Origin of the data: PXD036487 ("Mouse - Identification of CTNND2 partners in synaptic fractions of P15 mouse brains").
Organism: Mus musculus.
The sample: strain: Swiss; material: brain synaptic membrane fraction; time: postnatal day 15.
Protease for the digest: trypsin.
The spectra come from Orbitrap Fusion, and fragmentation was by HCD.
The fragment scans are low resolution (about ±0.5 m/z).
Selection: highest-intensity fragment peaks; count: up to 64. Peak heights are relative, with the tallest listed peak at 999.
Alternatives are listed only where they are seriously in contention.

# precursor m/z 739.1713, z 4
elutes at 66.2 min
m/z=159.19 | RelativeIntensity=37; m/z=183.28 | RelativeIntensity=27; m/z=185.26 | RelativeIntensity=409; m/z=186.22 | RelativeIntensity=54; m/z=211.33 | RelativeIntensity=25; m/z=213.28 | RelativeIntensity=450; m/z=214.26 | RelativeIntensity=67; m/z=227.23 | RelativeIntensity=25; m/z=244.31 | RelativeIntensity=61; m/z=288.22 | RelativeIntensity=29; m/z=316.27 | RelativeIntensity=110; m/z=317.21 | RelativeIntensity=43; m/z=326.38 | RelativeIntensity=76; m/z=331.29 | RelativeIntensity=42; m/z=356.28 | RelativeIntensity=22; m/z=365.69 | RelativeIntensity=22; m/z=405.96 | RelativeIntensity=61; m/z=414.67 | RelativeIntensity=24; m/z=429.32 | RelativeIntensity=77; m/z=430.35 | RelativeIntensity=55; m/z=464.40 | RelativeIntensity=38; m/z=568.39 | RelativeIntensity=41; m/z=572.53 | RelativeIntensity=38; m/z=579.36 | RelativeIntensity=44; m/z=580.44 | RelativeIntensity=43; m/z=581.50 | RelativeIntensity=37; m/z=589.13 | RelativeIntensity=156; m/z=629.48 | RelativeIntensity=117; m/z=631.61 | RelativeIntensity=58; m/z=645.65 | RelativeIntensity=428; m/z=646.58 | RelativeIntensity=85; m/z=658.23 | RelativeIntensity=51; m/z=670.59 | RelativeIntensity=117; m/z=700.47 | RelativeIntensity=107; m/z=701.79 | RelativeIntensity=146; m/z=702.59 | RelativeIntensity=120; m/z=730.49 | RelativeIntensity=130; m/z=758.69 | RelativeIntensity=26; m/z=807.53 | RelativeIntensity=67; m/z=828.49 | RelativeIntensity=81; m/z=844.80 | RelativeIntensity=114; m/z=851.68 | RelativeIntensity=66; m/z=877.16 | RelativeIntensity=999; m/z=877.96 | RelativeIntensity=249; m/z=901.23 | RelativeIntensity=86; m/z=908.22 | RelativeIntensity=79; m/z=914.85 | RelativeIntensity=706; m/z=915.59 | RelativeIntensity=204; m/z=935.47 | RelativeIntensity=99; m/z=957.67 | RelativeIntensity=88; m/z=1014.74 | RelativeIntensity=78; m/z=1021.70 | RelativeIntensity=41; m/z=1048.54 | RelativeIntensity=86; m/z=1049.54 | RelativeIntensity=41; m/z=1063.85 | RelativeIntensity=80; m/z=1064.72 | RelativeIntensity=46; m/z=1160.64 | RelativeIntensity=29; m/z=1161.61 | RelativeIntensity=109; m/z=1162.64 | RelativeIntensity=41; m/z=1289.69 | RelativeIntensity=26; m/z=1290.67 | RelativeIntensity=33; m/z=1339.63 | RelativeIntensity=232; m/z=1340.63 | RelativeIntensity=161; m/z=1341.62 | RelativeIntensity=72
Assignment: VILPPRPGPQPLVHIPEEGVQAGAGLSPK
Conf.: 90%
Modifications: none
Calculated mass: 2952.6549 Da
Cleavages seen: 9 of 28
Taxon: Mus musculus
Residues whose order the peaks leave open: V1-I2, P4-I15, P16-V20, A24-L26, P28-K29
Fragment ions: y(26)+++ = 877.16, y(27)+++ = 914.85, b(2)+ = 213.28, a(2)+ = 185.26, y(14)+ = 1339.63, y(14)+ 13C = 1340.63, y(7)+ = 629.48, y(14)++ = 670.59, y(25)+++ or y(17)++ = 844.80, y(8)+ = 700.47, y(9)+ = 828.49, b(20)++ = 1063.85, b(3)+ = 326.38, y(2)+ = 244.31, y(3)+ = 331.29, y(6)+ = 572.53, y(2)-NH3+ = 227.23